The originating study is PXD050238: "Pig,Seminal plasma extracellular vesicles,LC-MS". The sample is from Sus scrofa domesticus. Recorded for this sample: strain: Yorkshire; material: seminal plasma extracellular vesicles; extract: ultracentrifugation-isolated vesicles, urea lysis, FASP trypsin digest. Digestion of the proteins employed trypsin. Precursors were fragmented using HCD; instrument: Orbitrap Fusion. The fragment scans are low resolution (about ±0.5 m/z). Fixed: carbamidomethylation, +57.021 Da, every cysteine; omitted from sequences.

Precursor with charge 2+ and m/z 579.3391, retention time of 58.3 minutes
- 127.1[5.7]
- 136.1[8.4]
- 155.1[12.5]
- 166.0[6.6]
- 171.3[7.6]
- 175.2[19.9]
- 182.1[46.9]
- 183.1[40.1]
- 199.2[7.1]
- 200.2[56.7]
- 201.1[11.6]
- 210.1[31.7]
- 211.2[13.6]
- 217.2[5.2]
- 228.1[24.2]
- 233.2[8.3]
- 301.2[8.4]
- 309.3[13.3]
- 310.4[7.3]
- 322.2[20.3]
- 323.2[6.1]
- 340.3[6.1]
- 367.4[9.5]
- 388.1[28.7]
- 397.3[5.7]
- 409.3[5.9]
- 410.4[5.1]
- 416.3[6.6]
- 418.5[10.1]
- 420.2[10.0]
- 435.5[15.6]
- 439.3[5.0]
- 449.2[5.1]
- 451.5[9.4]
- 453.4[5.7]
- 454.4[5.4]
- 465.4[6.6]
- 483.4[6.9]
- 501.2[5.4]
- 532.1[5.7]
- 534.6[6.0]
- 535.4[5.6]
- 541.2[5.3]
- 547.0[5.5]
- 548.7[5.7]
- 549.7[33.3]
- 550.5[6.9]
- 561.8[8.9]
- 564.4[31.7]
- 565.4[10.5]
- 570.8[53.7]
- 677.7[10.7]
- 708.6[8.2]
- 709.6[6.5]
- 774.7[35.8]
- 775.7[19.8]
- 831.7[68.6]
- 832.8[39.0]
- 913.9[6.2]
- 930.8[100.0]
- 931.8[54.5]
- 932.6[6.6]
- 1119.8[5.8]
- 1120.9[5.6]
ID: QVVGPIEIFR
Confidence: near certain
Not ruled out: none in contention
Error: +2.8 ppm
Intensity explained: 59%
Bonds covered: 8 of 9
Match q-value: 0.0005
Order not fixed by the main ion series: Q1-V2
Annotated peaks: [(175.2, "y1"), (200.2, "a2"), (228.1, "b2"), (309.3, "b3-H2O"), (322.2, "y2"), (367.4, "b4-NH3"), (388.1, "y6++"), (418.5, "y3-NH3"), (435.5, "y3"), (453.4, "a5"), (564.4, "y4"), (565.4, "y4 M+1"), (570.8, "parent-H2O++"), (677.7, "y5"), (774.7, "y6"), (775.7, "y6 M+1"), (831.7, "y7"), (832.8, "y7 M+1"), (930.8, "y8"), (931.8, "y8 M+1")]